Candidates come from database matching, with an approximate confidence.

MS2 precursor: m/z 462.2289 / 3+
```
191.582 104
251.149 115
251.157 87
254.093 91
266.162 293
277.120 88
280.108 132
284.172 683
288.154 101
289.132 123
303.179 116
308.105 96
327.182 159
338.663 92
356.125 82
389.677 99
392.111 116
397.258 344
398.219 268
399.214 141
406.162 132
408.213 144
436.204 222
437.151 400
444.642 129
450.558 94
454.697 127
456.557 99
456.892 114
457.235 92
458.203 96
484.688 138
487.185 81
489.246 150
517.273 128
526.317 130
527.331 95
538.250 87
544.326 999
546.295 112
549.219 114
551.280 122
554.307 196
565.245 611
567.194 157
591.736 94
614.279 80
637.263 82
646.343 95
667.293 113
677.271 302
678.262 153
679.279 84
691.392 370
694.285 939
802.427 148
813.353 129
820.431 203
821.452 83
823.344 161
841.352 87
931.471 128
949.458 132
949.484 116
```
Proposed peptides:
1. KC(+57.02)FEEFFIHK - 0.99
Chemical formula: C66H93N15O16S
Calculated mass: 1383.6645 Da
Precursor mass error: +0.2 ppm
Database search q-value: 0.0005
Precursor neutral mass: 1383.665 Da
What each peak is:
| m/z | ion |
|---|---|
| 544.326 | y4+ |
| 694.285 | b5+ |
| 284.172 | y2+ |
| 565.245 | b4+ |
| 437.151 | int C(+57.02)FE |
| 691.392 | y5+ |
| 397.258 | y3+ |
| 677.271 | b5-NH3+ |
| 266.162 | y2-H2O+ |
| 398.219 | int FIH |
| 436.204 | b3+ |
| 820.431 | y6+ |
| 823.344 | b6-H2O+ |
| 802.427 | y6-H2O+ |
| 408.213 | a3+ |
| 406.162 | int FEE |
| 526.317 | y4-H2O+ |
| 931.471 | y7-H2O+ |
| 289.132 | b2+ |
| 949.484 | y7+ |
| 251.149 | int IH |
| 456.892 | prec-NH3+++ iso1 |
| 456.557 | prec-NH3+++ |
| 308.105 | int C(+57.02)F |
| 277.120 | int FE |
| 841.352 | b6+ |

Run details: organism=Adineta vaga. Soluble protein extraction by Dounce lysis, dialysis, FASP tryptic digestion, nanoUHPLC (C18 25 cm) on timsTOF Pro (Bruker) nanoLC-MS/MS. The sample: material: whole animal soluble protein extract. Protease for the digest: trypsin. Run on timsTOF Pro.